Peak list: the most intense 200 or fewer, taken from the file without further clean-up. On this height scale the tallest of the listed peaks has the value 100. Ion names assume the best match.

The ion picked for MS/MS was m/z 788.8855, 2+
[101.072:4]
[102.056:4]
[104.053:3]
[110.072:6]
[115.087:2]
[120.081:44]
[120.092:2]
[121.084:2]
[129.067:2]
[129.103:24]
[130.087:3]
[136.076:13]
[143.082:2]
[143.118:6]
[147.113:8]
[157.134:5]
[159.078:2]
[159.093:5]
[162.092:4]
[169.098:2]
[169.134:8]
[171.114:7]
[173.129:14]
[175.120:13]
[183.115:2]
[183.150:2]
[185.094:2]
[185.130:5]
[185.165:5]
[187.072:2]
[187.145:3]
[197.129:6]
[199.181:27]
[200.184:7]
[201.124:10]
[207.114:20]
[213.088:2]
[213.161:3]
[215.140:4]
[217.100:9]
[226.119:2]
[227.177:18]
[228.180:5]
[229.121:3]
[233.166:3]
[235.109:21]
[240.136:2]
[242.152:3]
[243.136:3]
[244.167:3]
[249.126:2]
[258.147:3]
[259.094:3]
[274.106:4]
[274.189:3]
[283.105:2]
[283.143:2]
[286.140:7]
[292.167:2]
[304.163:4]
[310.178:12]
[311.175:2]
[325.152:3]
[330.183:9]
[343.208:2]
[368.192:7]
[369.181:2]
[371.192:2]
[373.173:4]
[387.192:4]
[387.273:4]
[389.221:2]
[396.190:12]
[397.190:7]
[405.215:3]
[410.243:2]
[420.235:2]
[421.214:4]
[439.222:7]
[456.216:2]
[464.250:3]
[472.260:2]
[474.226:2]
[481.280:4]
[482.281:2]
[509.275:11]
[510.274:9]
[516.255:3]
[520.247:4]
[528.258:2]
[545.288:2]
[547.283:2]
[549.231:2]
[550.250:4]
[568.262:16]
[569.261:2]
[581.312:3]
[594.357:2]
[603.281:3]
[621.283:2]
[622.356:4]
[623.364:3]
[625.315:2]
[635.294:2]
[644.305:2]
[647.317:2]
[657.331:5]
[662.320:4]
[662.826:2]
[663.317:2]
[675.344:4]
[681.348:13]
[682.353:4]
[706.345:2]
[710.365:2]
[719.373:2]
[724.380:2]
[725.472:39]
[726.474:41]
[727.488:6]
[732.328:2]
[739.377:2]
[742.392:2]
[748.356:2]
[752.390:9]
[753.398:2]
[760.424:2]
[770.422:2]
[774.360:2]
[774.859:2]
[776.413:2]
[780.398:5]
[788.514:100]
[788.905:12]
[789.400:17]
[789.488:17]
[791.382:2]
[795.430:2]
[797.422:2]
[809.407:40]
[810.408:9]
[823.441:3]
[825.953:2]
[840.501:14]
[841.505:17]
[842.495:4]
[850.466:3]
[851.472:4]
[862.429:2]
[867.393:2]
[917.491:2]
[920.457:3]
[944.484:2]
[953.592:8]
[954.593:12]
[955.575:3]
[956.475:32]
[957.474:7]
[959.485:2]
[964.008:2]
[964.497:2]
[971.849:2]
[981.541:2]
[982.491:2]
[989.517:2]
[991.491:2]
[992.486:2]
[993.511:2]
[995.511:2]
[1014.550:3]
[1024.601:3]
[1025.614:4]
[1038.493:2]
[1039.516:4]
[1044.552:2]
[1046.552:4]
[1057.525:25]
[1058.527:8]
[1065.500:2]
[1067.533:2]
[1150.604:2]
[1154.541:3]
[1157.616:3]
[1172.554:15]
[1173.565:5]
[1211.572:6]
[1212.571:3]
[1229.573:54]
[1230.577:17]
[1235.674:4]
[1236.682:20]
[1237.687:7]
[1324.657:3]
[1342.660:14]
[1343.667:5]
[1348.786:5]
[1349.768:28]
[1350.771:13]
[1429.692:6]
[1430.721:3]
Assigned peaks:
- y1+ +K, 147.113
- y2+ +Y, 310.178
- y3+ +E, 439.222
- y4+ +E, 568.262
- y5+ +I, 681.348
- y6+ +A, 752.390
- y7+ +G, 809.407
- y8+ +F, 956.475
- y9+ +T, 1057.525
- y10+ +D, 1172.554
- y11+ +G, 1229.573
- y12+ +L, 1342.660
- y13+ +S, 1429.692
- b2+ +FS, 235.109
- b4+ +LG, 405.215
- b5+ +D, 520.247
- y1-H2O+, 129.103
- y1-NH3+, 130.087
- y2-H2O+, 292.167
- y3-H2O+, 421.214
- y4-H2O+, 550.250
- y9-H2O+, 1039.516
- y10-H2O+, 1154.541
- y11-H2O+, 1211.572
- y12-H2O+, 1324.657
- y13-H2O++, 706.345
- b2-H2O+, 217.100
- b3-H2O+, 330.183
- b6-H2O+, 603.281
- b10-H2O+, 991.491
- a2+, 207.114
- int GA-CO, 101.072
- int GA, 129.067
- int LG-CO, 143.118
- int AI-CO, 157.134
- int LG, 171.114
- int SL-CO, 173.129
- int SL-H2O, 183.115
- int AI, 185.130
- int SL, 201.124
- int IE-CO, 215.140
- int SLG-H2O, 240.136
- int GAI, 242.152
- int IE, 243.136
- int TF, 249.126
- int SLG, 258.147
- int EE, 259.094
- int GDT, 274.106
- int LGD, 286.140
- int GAIE, 371.192
- int SLGD, 373.173
- int LGDT, 387.192
- int FGAI, 389.221
- imm E, 102.056
- imm F, 120.081
- imm Y, 136.076
- imm F 13C, 121.084
- y4+ 13C, 569.261
- y5+ 13C, 682.353
- y6+ 13C, 753.398
- y7+ 13C, 810.408
- y8+ 13C, 957.474
- b10-H2O+ 13C, 992.486
- y9+ 13C, 1058.527
- y10+ 13C, 1173.565
- y11-H2O+ 13C, 1212.571
- y11+ 13C, 1230.577
- y12+ 13C, 1343.667
Sequence: FSLGDTFGAIEEYK
Est. probability: 0.99
Elemental formula: C73H105N15O24
Precursor error: +6.8 ppm
Protein's organism: Nitratidesulfovibrio vulgaris
Precursor neutral mass: 1575.756 Da

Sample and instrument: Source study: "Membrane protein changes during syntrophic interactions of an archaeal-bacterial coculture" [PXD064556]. Species in the dataset: Nitratidesulfovibrio vulgaris str. Hildenborough and Methanococcus maripaludis S2. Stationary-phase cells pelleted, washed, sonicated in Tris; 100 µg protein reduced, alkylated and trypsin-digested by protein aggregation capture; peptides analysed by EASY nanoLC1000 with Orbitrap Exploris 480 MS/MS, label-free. Sample conditions: material: whole cells; medium: CCMA medium, anaerobic, 37 °C; time: stationary phase. Protease for the digest: trypsin. Spectra from Orbitrap Exploris 480, fragmentation method HCD.